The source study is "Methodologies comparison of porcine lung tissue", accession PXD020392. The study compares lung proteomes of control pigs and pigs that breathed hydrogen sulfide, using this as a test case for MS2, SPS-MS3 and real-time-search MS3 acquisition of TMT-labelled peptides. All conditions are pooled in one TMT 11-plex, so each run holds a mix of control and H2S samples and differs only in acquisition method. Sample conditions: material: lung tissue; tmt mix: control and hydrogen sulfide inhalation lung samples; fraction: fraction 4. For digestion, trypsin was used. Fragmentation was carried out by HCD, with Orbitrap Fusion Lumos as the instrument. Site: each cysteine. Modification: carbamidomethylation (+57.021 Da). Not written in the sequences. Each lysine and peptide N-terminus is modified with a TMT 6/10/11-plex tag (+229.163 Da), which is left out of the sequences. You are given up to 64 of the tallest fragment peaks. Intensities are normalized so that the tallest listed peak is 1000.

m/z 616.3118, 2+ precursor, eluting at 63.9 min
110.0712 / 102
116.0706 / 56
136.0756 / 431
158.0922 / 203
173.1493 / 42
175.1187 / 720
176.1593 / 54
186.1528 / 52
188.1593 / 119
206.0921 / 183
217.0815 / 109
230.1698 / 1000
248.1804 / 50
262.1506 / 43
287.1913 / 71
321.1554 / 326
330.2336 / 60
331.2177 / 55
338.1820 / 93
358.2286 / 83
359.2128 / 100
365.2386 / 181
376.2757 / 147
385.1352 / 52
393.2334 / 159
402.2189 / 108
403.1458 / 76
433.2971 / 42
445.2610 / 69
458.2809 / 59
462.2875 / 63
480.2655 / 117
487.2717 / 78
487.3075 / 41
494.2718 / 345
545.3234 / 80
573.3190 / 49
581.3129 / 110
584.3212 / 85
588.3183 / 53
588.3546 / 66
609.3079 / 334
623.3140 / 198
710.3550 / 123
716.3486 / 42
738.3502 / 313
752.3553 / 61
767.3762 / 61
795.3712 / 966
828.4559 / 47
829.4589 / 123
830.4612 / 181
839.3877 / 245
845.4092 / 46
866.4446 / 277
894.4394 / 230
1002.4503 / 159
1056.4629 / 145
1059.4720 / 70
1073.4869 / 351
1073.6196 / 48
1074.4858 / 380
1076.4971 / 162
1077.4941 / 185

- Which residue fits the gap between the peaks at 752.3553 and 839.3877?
  That is a gap of 87.0324, so it matches serine (S) (residue mass 87.0320).

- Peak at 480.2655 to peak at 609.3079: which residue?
  For a gap of 129.0424, the match is glutamate (E), with residue mass 129.0426.

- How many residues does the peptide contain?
  Residues: 8.

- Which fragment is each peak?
  175.1187 = y(1) +R | 338.1820 = y(2) +Y | 494.2718 = y(4) +GV | 623.3140 = y(5) +E | 752.3553 = y(6) +E | 839.3877 = y(7) +S | 393.2334 = b(1) +Y | 480.2655 = b(2) +S | 609.3079 = b(3) +E | 738.3502 = b(4) +E | 795.3712 = b(5) +G | 894.4394 = b(6) +V | 158.0922 = y(1)-NH3 | 321.1554 = y(2)-NH3 | 365.2386 = a(1) | 581.3129 = a(3) | 710.3550 = a(4) | 767.3762 = a(5) | 866.4446 = a(6) | 217.0815 = internal SE | 403.1458 = internal SEEG | 136.0756 = Imm-Y | 230.1698 = whole tag

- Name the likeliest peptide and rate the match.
  YSEEGVYR
Estimated confidence: 99%

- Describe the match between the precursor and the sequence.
  Against the calculated m/z of 616.3115, the error is +0.6 ppm.